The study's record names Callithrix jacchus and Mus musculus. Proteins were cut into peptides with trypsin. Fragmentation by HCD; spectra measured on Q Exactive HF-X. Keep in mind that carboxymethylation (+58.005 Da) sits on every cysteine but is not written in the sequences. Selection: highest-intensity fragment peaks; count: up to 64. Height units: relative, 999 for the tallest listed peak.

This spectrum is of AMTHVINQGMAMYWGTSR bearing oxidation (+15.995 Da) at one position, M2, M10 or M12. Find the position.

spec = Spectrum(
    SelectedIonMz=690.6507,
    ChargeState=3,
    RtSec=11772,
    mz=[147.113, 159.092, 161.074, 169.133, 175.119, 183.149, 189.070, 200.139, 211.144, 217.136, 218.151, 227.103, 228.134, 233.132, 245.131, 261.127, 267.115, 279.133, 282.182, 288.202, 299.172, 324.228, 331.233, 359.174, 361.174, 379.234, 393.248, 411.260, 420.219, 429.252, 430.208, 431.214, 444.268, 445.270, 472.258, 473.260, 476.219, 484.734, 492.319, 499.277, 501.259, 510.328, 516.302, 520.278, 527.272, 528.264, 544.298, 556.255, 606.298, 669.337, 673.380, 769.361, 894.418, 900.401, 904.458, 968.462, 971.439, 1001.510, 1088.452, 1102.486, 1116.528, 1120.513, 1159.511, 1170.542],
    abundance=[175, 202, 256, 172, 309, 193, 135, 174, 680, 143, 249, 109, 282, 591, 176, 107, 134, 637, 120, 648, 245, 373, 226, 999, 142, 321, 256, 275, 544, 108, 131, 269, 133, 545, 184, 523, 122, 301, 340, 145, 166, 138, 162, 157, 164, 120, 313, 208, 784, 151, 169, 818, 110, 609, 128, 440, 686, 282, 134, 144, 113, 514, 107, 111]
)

The modification is located at M2, i.e. AM(ox)THVINQGMAMYWGTSR. Fits M2, not M10: b9(2+) at 484.734, b5 at 556.255 and b9 at 968.462. The observation of y7 at 900.401, b9 at 968.462 and y8 at 971.439 is consistent with M2 and inconsistent with M12.

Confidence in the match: 99%
Identified fragments: 175.119 is y1 +R, 420.219 is y4 +GTS, 606.298 is y5 +W, 769.361 is y6 +Y, 900.401 is y7 +M, 971.439 is y8 +A, 1102.486 is y9 +M, 1159.511 is y10 +G, 556.255 is b5, 669.337 is b6 +I, 968.462 is b9 +NQG, 484.734 is b9(2+), 1170.542 is b11 +MA, 894.418 is b8-17, 904.458 is b9-64, 476.219 is b9-17(2+), 159.092 is imm. W